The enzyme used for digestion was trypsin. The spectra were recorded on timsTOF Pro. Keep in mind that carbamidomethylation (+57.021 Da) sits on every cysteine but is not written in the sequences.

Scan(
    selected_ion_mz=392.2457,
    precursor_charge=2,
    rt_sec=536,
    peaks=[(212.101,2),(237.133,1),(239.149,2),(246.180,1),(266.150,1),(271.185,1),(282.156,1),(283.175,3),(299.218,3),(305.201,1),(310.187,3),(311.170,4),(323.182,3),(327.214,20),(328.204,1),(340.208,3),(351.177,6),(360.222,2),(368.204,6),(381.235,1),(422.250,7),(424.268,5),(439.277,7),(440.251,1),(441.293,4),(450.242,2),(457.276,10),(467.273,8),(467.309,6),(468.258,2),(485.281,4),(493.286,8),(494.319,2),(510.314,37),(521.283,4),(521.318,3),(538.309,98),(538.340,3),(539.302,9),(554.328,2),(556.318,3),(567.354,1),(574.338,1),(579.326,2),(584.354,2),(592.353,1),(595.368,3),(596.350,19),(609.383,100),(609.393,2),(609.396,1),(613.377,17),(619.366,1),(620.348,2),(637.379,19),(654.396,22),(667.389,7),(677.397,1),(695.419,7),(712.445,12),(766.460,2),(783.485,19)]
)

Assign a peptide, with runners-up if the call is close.
AVRPNVK - high

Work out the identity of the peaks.
y2 (246.180), y3 (360.222), y4 (457.276), y5 (613.377), y6 (712.445), b3 (327.214), b4 (424.268), b5 (538.309), b6 (637.379), y4-NH3 (440.251), y5-NH3 (596.350), y6-NH3 (695.419), b3-NH3 (310.187), b5-NH3 (521.283), b6-H2O (619.366), b6-NH3 (620.348), a3 (299.218), a5 (510.314), a6 (609.383), precursor (783.485), int PN (212.101), int PNV (311.170), int RPN (368.204), int VRPN (467.273)

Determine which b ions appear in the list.
b3, b4, b5 and b6.

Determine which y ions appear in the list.
y2, y3, y4, y5 and y6.

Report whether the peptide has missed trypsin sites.
None were missed.